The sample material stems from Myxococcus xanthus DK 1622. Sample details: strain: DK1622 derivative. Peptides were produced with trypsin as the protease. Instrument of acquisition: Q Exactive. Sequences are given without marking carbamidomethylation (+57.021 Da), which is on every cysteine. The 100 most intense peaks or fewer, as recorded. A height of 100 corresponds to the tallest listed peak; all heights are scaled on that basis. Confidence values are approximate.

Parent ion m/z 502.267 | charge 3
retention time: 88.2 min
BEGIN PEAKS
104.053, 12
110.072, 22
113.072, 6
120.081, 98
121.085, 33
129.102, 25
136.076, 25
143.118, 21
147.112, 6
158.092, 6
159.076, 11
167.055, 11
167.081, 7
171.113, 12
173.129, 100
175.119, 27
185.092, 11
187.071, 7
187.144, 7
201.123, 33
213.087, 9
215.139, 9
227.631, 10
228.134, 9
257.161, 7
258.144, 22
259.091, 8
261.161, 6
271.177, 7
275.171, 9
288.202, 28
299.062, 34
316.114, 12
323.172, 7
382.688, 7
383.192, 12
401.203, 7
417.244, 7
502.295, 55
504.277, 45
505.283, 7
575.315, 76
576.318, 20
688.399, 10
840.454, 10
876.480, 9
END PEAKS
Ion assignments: 175.12 y(1); 288.20 y(2); 417.24 y(3); 504.28 y(4); 575.32 y(5); 688.40 y(6); 876.48 y(8); 201.12 b(2); 158.09 y(1)-17; 271.18 y(2)-17; 173.13 a(2); 143.12 internal-GL-28; 159.08 internal-AS; 171.11 internal-GL; 187.07 internal-EG; 187.14 internal-TL-28; 215.14 internal-TL; 258.14 internal-GLS; 259.09 internal-EE; 316.11 internal-EEG; 401.20 internal-LASE; 505.28 y(4) iso1; 576.32 y(5) iso1
Sequence: SLEEGLSTLASELR
How sure: 99%
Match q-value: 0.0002
Protein match: Aspartate kinase/homoserine dehydrogenase (MXAN_2278, Q1DA24)
Species: Myxococcus xanthus
Observed mass: 1503.779 Da
Stretches of unproven order: S1-L2, E3-L6, S7-T8